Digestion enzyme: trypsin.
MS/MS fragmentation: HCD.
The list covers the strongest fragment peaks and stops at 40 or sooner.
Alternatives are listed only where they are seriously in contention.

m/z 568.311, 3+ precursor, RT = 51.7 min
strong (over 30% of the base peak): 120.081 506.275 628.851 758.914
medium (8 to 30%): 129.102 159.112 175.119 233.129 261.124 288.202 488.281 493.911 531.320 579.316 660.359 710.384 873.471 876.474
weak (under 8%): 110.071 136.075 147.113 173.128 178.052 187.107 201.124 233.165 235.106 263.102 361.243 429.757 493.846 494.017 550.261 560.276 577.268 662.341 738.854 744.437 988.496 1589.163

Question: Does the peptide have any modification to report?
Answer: The answer is no.

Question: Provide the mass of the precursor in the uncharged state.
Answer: 1701.911 Da, the result of (m/z minus 1.00728) times 3.

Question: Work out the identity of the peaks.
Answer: 175.119 y1 +R, 288.202 y2 +I, 488.281 y4 +AE, 744.437 y6 +QK, 579.316 y10++, 628.851 y11++ +V, 710.384 y12++ +Y, 758.914 y13++ +P, 506.275 y13+++, 187.107 b2 +VS, 159.112 a2, 136.075 imm. Y

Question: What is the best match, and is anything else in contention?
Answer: VSPYVNGEIQKAEIR, 0.98